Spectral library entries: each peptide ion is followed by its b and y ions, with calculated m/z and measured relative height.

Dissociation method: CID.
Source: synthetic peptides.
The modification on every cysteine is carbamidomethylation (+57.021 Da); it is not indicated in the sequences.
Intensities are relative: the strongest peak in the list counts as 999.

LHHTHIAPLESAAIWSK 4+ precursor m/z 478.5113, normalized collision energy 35
234.145 (int. 64) (y(2))
251.150 (int. 42) (b(2))
267.158 (int. 85) (y(4)++)
302.676 (int. 149) (y(5)++)
338.195 (int. 128) (y(6)++)
340.863 (int. 42) (b(9)+++)
370.204 (int. 21) (b(6)++)
381.711 (int. 319) (y(7)++)
383.877 (int. 255) (b(10)+++)
388.209 (int. 21) (b(3))
405.722 (int. 85) (b(7)++)
412.888 (int. 149) (b(11)+++)
420.224 (int. 383) (y(3))
436.567 (int. 361) (b(12)+++)
446.232 (int. 85) (y(8)++)
454.248 (int. 340) (b(8)++)
460.246 (int. 744) (b(13)+++)
497.940 (int. 234) (b(14)+++)
510.791 (int. 340) (b(9)++)
533.308 (int. 489) (y(4))
551.301 (int. 21) (y(10)++)
554.298 (int. 42) (y(15)+++)
559.967 (int. 85) (b(15)+++)
575.312 (int. 617) (b(10)++)
588.978 (int. 64) (b(16)+++)
604.345 (int. 999) (y(5))
618.828 (int. 425) (b(11)++)
654.346 (int. 383) (b(12)++)
675.382 (int. 170) (y(6))
689.865 (int. 319) (b(13)++)
746.407 (int. 446) (b(14)++)
762.414 (int. 170) (y(7))
810.437 (int. 21) (b(7))

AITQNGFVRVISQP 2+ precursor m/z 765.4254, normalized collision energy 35
286.176 (int. 20) (b(3))
331.161 (int. 20) (y(3))
399.745 (int. 290) (y(7)++)
414.235 (int. 40) (b(4))
473.279 (int. 10) (y(8)++)
494.272 (int. 20) (b(9)++)
528.278 (int. 80) (b(5))
543.314 (int. 20) (y(5))
543.806 (int. 20) (b(10)++)
558.812 (int. 10) (y(10)++)
585.299 (int. 80) (b(6))
600.348 (int. 999) (b(11)++)
622.841 (int. 160) (y(11)++)
643.864 (int. 70) (b(12)++)
673.365 (int. 440) (y(12)++)
699.415 (int. 899) (y(6))
707.894 (int. 100) (b(13)++)
729.907 (int. 60) (y(13)++)
732.367 (int. 170) (b(7))
798.483 (int. 559) (y(7))
831.436 (int. 220) (b(8))
945.552 (int. 160) (y(8))
987.537 (int. 10) (b(9))
1002.573 (int. 380) (y(9))
1116.616 (int. 290) (y(10))
1244.675 (int. 40) (y(11))
1345.722 (int. 40) (y(12))

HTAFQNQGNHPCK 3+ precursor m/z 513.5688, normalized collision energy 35
239.114 (int. 143) (b(2))
404.196 (int. 714) (y(3))
457.219 (int. 285) (b(4))
477.714 (int. 285) (y(8)++)
499.726 (int. 428) (b(9)++)
568.255 (int. 428) (b(10)++)
585.278 (int. 285) (b(5))
616.781 (int. 285) (b(11)++)
650.796 (int. 999) (y(11)++)
696.797 (int. 428) (b(12)++)
701.320 (int. 571) (y(12)++)
712.320 (int. 428) (y(6))

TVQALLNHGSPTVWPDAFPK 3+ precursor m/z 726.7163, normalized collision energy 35
244.166 (int. 52) (y(2))
329.182 (int. 13) (b(3))
337.679 (int. 13) (y(6)++)
391.234 (int. 39) (y(3))
400.219 (int. 26) (b(4))
430.719 (int. 117) (y(7)++)
439.248 (int. 39) (b(8)++)
462.271 (int. 52) (y(4))
480.253 (int. 52) (y(8)++)
511.275 (int. 156) (b(10)++)
513.303 (int. 39) (b(5))
530.777 (int. 13) (y(9)++)
559.801 (int. 39) (b(11)++)
577.298 (int. 65) (y(5))
579.303 (int. 999) (y(10)++)
610.325 (int. 65) (b(12)++)
622.819 (int. 26) (y(11)++)
626.387 (int. 91) (b(6))
651.330 (int. 285) (y(12)++)
659.859 (int. 415) (b(13)++)
674.351 (int. 415) (y(6))
719.859 (int. 65) (y(13)++)
740.430 (int. 52) (b(7))
752.899 (int. 221) (b(14)++)
776.881 (int. 130) (y(14)++)
833.423 (int. 104) (y(15)++)
858.939 (int. 39) (b(16)++)
860.430 (int. 363) (y(7))
877.489 (int. 78) (b(8))
889.965 (int. 91) (y(16)++)
894.457 (int. 104) (b(17)++)
925.483 (int. 169) (y(17)++)
934.510 (int. 52) (b(9))
959.499 (int. 130) (y(8))
967.992 (int. 156) (b(18)++)
989.513 (int. 506) (y(18)++)
1016.518 (int. 52) (b(19)++)
1021.543 (int. 700) (b(10))
1039.047 (int. 26) (y(19)++)
1060.546 (int. 65) (y(9))
1118.595 (int. 26) (b(11))
1157.599 (int. 143) (y(10))
1318.711 (int. 91) (b(13))